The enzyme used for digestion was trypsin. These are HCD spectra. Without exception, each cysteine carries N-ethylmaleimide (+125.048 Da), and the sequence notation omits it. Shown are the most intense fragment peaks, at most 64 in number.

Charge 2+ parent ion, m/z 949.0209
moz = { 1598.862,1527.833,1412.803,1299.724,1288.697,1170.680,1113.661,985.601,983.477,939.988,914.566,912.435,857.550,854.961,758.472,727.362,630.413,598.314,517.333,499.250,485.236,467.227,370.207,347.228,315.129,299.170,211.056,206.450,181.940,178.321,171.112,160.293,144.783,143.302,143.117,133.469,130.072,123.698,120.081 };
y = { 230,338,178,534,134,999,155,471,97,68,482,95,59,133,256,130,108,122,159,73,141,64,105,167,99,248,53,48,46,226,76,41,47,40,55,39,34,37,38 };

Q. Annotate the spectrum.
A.
y12	1170.68
y13	1299.72
y9	914.57
y10	985.60
y15	1527.83
y7	758.47
b3	299.17
y16	1598.86
y14	1412.80
y3	347.23
y5	517.33
y11	1113.66
b5	485.24
y17-H2O^2	854.96
b7	727.36
b6	598.31
y6	630.41
b4	370.21
int QAD	315.13
b10	983.48
b9	912.44
b2	171.11
b5-H2O	467.23
y8	857.55
a2	143.12

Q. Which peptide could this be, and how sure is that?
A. VAQADLEGQAGVQLGLTVK
Chance of being right: 99%
Alternative assignments: -

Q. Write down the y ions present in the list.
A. y3, y5, y6, y7, y8, y9, y10, y11, y12, y13, y14, y15 and y16.